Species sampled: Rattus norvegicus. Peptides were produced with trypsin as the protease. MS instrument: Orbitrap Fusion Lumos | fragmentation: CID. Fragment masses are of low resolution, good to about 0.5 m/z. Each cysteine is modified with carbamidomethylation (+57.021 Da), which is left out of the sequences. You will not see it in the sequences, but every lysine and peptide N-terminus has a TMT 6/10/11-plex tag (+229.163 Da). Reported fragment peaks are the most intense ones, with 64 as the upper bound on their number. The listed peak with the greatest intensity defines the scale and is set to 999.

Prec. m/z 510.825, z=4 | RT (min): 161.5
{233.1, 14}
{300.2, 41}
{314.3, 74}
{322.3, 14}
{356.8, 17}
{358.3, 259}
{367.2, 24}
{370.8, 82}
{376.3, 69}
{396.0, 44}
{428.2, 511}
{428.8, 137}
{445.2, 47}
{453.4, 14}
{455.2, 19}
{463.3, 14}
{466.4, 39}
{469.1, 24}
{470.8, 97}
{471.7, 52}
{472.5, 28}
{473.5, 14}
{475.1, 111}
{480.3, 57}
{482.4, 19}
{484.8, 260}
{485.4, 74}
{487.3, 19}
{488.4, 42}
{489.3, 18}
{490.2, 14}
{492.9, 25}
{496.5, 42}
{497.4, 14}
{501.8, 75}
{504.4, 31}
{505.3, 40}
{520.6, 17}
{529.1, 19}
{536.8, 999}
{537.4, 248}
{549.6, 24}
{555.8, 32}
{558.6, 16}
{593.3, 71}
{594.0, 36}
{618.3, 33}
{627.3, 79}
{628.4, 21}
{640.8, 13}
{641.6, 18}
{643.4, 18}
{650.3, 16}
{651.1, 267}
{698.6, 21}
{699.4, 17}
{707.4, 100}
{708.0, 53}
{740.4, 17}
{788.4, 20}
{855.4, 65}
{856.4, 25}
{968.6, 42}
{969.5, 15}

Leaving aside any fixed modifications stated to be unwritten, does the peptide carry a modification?
No modification to report.

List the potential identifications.
1) HLFLDLPKLEK: 99%

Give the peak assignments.
b_3^2 314.3, y_5^3 or y_1-H2O 358.3, b_1 367.2, b_4^2 370.8, y_1 376.3, b_5^2 428.2, b_8^3 475.1, b_2 480.3, b_6^2 484.8, y_2 505.3, y_5^2 536.8, y_6^2 593.3, y_3 618.3, b_3 627.3, b_3 13C 628.4, y_7^2 651.1, y_8^2 707.4, b_5 855.4, b_5 13C 856.4, b_6 968.6, b_6 13C 969.5

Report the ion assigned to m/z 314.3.
m/z 314.3 is b_3^2: the first 3 residues (HLF), charge 2+.